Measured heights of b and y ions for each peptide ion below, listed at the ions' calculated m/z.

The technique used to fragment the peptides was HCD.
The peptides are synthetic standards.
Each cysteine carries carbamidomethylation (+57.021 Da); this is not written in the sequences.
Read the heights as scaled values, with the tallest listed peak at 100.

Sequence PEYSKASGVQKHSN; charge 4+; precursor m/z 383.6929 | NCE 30
133.061 41 y(1)
220.093 30 y(2)
227.103 100 b(2)
286.147 3 y(8)+++
303.150 5 b(5)++
307.156 4 y(5)++
338.669 12 b(6)++
356.690 7 y(6)++
357.152 41 y(3)
382.185 7 b(7)++
385.201 19 y(7)++
390.166 40 b(3)
410.695 26 b(8)++
428.717 52 y(8)++
435.890 11 y(12)+++
438.226 9 b(12)+++
460.230 8 b(9)++
464.236 35 y(9)++
467.237 39 b(13)+++
477.198 21 b(4)
478.904 4 y(13)+++
485.247 38 y(4)
528.283 6 y(10)++
571.799 13 y(11)++
588.306 3 b(11)++
605.293 8 b(5)
613.305 30 y(5)
676.330 5 b(6)
712.374 4 y(6)
769.395 7 y(7)
856.427 5 y(8)
927.464 3 y(9)

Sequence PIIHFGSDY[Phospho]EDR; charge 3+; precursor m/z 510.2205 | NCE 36
175.119 58 y(1)
211.144 31 b(2)
231.147 16 b(4)++
290.146 29 y(2)
304.681 2 b(5)++
324.228 9 b(3)
333.192 6 b(6)++
419.188 12 y(3)
434.222 6 b(8)++
461.287 33 b(4)
603.217 65 y(9)++
659.759 9 y(10)++
662.218 45 y(4)
716.301 3 y(11)++
777.245 29 y(5)
864.277 36 y(6)
867.436 3 b(8)
921.299 100 y(7)
1068.367 92 y(8)
1205.426 10 y(9)

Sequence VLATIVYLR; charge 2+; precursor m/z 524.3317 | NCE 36
175.119 15 y(1)
213.160 45 b(2)
284.197 5 b(3)
288.203 3 y(2)
385.245 7 b(4)
451.266 13 y(3)
550.335 35 y(4)
663.419 22 y(5)
764.466 37 y(6)
835.504 100 y(7)
948.588 12 y(8)